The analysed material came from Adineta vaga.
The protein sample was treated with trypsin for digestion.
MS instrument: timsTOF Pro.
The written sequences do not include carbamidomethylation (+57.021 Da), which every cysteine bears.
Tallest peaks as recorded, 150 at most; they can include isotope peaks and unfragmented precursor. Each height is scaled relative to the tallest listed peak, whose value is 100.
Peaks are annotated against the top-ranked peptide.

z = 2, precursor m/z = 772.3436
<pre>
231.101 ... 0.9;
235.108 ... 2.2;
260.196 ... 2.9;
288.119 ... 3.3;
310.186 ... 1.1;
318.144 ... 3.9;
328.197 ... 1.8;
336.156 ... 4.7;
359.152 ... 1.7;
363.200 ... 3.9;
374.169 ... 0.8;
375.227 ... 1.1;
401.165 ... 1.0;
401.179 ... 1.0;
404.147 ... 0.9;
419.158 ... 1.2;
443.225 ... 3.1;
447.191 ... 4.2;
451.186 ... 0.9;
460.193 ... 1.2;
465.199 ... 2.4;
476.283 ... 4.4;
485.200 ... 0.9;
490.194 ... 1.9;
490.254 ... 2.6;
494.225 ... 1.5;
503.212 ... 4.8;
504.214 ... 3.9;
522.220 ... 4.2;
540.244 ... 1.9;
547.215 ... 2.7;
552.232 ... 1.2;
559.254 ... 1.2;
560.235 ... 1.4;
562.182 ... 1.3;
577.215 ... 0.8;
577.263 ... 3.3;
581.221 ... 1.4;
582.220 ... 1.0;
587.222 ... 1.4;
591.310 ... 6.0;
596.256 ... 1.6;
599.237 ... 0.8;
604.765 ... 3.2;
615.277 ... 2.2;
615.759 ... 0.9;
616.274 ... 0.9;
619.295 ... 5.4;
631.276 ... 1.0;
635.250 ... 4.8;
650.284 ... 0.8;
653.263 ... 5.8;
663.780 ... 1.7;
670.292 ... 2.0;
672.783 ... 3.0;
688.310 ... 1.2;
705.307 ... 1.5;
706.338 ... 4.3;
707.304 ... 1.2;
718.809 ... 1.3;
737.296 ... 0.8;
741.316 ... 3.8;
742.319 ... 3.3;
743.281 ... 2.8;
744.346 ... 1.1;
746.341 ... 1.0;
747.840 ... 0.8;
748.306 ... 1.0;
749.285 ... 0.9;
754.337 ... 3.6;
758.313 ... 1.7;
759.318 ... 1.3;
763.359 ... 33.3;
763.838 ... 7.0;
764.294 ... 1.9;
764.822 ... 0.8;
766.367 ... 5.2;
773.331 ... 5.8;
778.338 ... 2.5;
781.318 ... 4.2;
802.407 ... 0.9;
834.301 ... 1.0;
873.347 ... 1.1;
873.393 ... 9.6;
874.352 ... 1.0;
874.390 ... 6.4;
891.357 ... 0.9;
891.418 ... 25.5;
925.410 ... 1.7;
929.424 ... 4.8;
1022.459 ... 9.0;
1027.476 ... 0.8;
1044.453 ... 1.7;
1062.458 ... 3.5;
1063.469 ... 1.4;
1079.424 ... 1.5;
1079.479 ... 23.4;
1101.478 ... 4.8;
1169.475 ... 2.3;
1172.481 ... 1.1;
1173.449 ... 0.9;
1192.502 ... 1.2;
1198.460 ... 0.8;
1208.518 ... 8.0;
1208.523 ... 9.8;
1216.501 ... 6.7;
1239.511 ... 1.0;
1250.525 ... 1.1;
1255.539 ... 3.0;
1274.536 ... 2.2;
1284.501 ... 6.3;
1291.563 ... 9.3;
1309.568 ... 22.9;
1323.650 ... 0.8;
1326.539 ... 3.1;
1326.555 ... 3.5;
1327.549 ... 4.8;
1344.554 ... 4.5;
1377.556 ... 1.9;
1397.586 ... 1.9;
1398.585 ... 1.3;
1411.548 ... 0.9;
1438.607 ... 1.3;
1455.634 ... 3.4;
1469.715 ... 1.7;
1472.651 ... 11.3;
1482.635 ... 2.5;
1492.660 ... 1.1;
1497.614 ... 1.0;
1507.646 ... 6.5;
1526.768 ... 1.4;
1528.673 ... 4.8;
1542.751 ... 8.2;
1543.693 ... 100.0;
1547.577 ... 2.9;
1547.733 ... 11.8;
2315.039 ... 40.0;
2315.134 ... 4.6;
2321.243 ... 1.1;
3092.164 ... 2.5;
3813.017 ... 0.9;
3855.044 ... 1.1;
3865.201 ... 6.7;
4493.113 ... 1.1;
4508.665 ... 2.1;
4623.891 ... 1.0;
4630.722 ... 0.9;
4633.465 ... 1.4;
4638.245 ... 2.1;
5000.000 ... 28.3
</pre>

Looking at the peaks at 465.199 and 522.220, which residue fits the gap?
The step is 57.021; glycine (G) has residue mass 57.021 and matches it.

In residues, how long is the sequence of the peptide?
Number of residues: 14.

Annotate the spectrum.
  363.200 y_3 +TSR
  476.283 y_4 +L
  591.310 y_5 +D
  706.338 y_6 +D
  763.359 y_7 +G
  891.418 y_8 +Q
  1022.459 y_9 +M
  1079.479 y_10 +G
  540.244 y_10^2
  1208.523 y_11 +E
  604.765 y_11^2
  1309.568 y_12 +T
  235.108 b_2 +AY
  336.156 b_3 +T
  465.199 b_4 +E
  522.220 b_5 +G
  653.263 b_6 +M
  781.318 b_7 +Q
  1062.458 y_10-NH3
  596.256 y_11-NH3^2
  1291.563 y_12-H2O
  318.144 b_3-H2O
  447.191 b_4-H2O
  635.250 b_6-H2O
  764.294 b_7-NH3
  494.225 a_5
  288.119 int(TEG)
  401.165 int(GDDL)
  419.158 int(TEGM)
  451.186 int(YTEG)
  1063.469 y_10-NH3+i

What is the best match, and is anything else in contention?
AYTEGMQGDDLTSR
Posterior probability: 99%
Alternatives: none in contention

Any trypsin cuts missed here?
None present.

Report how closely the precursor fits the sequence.
Referenced to the computed m/z of 772.3383, the error is +6.9 ppm.

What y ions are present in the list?
y3, y4, y5, y6, y7, y8, y9, y10, y11 and y12.